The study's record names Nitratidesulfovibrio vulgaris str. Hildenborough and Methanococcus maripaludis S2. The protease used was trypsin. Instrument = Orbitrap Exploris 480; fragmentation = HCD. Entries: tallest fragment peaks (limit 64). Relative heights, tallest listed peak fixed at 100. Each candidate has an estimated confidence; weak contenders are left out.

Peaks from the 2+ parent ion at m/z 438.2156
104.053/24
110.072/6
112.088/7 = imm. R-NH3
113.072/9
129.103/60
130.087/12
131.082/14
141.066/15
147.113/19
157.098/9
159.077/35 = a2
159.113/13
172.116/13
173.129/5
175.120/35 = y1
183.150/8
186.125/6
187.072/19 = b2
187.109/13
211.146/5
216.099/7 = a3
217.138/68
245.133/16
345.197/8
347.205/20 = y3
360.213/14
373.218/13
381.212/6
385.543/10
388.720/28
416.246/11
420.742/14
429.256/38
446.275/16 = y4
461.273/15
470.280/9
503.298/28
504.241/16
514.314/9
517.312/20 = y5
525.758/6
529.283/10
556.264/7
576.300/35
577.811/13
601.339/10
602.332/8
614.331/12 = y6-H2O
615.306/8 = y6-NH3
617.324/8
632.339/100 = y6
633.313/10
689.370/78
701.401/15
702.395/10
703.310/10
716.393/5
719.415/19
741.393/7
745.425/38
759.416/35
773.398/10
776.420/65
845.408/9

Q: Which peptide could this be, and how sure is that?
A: GEGDAVATR
Reliability: 0.99

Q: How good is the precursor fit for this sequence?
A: m/z (calc) = 438.2145; error = +2.5 ppm.

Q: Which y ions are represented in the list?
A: y1, y3, y4, y5 and y6.